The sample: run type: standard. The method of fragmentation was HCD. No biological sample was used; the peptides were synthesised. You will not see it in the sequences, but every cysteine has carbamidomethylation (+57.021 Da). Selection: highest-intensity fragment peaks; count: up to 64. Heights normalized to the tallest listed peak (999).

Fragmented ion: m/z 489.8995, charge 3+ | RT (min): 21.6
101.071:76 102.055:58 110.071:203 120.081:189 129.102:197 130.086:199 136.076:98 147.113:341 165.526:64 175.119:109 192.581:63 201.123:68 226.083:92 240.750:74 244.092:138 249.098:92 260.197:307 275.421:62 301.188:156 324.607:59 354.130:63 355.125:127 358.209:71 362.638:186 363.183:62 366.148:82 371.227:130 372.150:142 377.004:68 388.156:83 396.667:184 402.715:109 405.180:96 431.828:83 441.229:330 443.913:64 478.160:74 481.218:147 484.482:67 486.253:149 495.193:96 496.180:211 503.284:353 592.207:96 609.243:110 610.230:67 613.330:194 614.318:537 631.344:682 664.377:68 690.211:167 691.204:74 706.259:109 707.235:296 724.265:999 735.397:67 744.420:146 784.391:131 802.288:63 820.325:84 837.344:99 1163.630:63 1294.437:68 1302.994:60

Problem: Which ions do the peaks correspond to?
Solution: 147.113 [y1], 260.197 [y2], 503.284 [y4], 631.344 [y5], 744.420 [y6], 366.148 [b3], 495.193 [b4], 609.243 [b5], 724.265 [b6], 362.638 [b6²⁺], 837.344 [b7], 129.102 [y1-H2O], 130.086 [y1-NH3], 371.227 [y3-H2O], 486.253 [y4-NH3], 613.330 [y5-H2O], 614.318 [y5-NH3], 478.160 [b4-NH3], 592.207 [b5-NH3], 706.259 [b6-H2O], 707.235 [b6-NH3], 820.325 [b7-NH3], 226.083 [EN-H2O internal], 244.092 [EN internal], 372.150 [QNE internal], 496.180 [HEND internal], 101.071 [immonium Q], 102.055 [immonium E], 110.071 [immonium H]

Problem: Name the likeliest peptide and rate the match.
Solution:
#1 NNHENDLQNEIK | 99%

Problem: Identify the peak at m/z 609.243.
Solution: Identity of m/z 609.243: b5 - the first 5 residues (NNHEN), charge 1+.